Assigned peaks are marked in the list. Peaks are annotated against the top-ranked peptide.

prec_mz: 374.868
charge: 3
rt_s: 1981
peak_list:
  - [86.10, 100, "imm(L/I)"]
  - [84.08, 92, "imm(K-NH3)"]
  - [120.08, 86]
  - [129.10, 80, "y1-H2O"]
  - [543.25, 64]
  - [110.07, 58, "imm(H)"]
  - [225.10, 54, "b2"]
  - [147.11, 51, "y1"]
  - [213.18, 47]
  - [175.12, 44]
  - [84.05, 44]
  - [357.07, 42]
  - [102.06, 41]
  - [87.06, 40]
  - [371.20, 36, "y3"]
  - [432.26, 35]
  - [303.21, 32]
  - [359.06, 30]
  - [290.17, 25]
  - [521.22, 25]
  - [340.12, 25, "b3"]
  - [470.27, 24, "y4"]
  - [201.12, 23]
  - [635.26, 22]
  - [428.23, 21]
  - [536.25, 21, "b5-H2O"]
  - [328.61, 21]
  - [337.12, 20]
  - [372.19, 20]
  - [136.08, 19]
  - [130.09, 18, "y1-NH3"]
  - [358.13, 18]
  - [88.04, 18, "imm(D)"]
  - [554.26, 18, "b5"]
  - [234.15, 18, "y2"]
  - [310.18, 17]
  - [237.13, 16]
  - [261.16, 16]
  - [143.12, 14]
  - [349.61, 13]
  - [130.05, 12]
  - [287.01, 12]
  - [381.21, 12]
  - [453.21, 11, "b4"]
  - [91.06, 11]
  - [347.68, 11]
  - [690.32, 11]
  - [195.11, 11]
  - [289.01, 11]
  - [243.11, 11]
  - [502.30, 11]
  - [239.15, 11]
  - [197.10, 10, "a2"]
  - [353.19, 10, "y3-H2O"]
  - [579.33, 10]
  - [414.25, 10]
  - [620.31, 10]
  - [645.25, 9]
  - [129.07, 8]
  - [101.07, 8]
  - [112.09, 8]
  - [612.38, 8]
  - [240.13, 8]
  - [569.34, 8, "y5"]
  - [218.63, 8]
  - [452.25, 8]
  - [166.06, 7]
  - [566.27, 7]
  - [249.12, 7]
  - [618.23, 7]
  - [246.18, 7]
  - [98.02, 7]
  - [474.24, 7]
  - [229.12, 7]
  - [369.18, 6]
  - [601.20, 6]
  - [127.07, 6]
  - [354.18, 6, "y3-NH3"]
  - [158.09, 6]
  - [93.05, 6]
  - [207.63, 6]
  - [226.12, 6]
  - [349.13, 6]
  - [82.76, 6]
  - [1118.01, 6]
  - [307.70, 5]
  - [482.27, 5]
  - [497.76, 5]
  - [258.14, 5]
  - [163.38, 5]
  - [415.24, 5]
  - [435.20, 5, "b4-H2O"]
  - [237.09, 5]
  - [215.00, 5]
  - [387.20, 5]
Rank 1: SHDITVVHSK (confidence 50%) / SHDLTVVHSK (confidence 50%)
Mass alone cannot separate the I and L versions.
Precursor neutral mass: 1121.582 Da

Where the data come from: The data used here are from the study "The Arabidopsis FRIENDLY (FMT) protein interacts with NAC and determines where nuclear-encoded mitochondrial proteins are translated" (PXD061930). The specimen is from Arabidopsis thaliana. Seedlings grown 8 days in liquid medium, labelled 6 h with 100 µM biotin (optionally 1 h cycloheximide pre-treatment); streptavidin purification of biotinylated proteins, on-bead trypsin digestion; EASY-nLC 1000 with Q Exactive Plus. Recorded for this sample: material: seedlings; time: 8 days growth, 6 h biotin labelling; medium: liquid medium; extract: streptavidin-purified biotinylated proteins, on-bead trypsin digest. Protease used: trypsin. Instrument used: Q Exactive Plus.